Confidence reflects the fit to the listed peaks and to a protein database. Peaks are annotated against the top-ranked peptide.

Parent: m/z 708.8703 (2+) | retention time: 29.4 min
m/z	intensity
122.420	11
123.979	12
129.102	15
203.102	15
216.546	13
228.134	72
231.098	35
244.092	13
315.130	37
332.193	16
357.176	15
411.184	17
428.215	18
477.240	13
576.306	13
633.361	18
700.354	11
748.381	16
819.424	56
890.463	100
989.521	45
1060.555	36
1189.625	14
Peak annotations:
129.102	y1-H2O
228.134	b2
244.092	int(NE)
315.130	int(NEA)
332.193	y3
357.176	b3
411.184	b4-NH3
428.215	b4
633.361	y6
700.354	parent-NH3 2+
748.381	y7
819.424	y8
890.463	y9
989.521	y10
1060.555	y11
1189.625	y12
Candidates, best first:
  LNEAVAADTSLQGK: 0.99
PTMs: none | Monoisotopic mass: 1415.7256 Da | Bond coverage: 8 of 13 | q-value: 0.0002 | Order not shown by the fragments: L1-N2, T9-L11, Q12-K14

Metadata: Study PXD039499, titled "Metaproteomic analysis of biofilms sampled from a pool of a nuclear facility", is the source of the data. Recorded for this sample: organism: biofilm bacterial community (Sphingomonas, Caulobacter, Acidovorax); material: biofilm scraped from pool wall; setting: storage pool for radioactive materials in a nuclear facility. Protease: trypsin. Analysis was carried out on Q Exactive HF.